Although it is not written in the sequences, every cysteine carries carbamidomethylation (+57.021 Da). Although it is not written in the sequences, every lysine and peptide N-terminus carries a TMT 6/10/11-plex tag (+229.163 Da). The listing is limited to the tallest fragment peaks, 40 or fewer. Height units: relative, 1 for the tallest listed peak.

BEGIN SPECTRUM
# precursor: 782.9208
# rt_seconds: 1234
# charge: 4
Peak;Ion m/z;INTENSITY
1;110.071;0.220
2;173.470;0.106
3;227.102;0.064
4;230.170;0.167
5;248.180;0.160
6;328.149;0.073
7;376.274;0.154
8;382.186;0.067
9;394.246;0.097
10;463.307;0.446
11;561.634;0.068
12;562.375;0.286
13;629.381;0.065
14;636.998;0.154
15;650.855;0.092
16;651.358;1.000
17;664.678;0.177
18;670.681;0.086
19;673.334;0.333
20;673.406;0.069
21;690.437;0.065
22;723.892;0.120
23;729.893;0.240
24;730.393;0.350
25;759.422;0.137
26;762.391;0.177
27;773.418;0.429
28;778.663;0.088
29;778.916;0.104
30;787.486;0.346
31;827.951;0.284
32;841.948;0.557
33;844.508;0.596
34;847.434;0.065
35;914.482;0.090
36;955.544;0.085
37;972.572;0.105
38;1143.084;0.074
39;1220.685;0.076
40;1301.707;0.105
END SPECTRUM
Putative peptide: AEQN(deam)KVGDPFHPETFQGPQVSK, probability 0.80; AEQ(deam)NKVGDPFHPETFQGPQVSK, probability 0.15
Positional isomers that this scan does not fully resolve.
Species: Chaetomium thermophilum
Precursor neutral mass: 3127.654 Da
Fragment ions under the best match:
| m/z | ion |
|---|---|
| 376.274 | y1+ +K |
| 463.307 | y2+ +S |
| 562.375 | y3+ +V |
| 690.437 | y4+ +Q |
| 787.486 | y5+ +P |
| 394.246 | y5++ |
| 844.508 | y6+ +G |
| 972.572 | y7+ +Q |
| 1220.685 | y9+ +TF |
| 723.892 | y11++ +PE |
| 914.482 | y14++ +PFH |
| 673.334 | b4+ |
| 1301.707 | b8+ |
| 651.358 | b8++ |
| 773.418 | b10++ +PF |
| 841.948 | b11++ +H |
| 561.634 | b11+++ |
| 636.998 | b13+++ +PE |
| 670.681 | b14+++ +T |
| 1143.084 | b16++ +FQ |
| 762.391 | b16+++ |
| 673.406 | y4-NH3+ |
| 955.544 | y7-NH3+ |
| 778.663 | p-NH3++++ |
| 227.102 | int(PE) |
| 328.149 | int(PET) |
| 382.186 | int(PFH) |
| 629.381 | int(N(deam)KVG) |
| 730.393 | int(EQN(deam)K) |
| 110.071 | imm(H) |
| 230.170 | intact tag |
| 778.916 | p-NH3++++ M+1 |

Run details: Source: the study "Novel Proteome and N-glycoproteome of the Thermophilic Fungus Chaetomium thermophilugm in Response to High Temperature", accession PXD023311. The specimen is from Thermochaetoides thermophila. Conditions of this sample: strain: CGMCC 3.17990; material: mycelium; medium: CCM medium; time: 3 days growth; temperature: 30, 50 and 55 °C mixed in one TMT set; fraction: 16. Enzyme used for proteolysis: trypsin. The instrument in this experiment was Q Exactive Plus; ions were fragmented by HCD.